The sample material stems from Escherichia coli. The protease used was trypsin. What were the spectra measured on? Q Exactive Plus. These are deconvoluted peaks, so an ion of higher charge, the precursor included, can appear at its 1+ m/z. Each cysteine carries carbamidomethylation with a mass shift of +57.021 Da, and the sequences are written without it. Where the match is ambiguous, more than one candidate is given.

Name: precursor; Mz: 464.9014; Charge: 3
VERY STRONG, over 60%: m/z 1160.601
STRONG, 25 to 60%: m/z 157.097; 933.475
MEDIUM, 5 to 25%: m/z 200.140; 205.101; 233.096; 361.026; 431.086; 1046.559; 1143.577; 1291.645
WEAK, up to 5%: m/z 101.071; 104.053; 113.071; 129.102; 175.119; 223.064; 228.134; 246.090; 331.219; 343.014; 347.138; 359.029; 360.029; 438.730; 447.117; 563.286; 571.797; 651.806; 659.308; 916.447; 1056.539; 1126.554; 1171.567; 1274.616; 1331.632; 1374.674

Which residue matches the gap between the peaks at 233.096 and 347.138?
The gap equals 114.042 and corresponds to asparagine (N), which has a residue mass of 114.043.

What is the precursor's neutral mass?
Computed: 1391.682 Da. Method: (m/z − 1.00728) × 3.

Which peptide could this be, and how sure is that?
1. TMNLGTVSEERR (prob. 99%)

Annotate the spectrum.
1160.60 y10, 933.48 y8, 205.10 a2, 1046.56 y9, 1291.65 y11, 1143.58 y10-NH3, 200.14 internal NL-CO, 233.10 b2, 175.12 y1, 331.22 y2, 347.14 b3, 1274.62 y11-NH3, 571.80 y10-H2O++, 438.73 y7++, 104.05 imm. M, 228.13 internal NL, 246.09 internal MN, 916.45 y8-NH3, 659.31 y5-NH3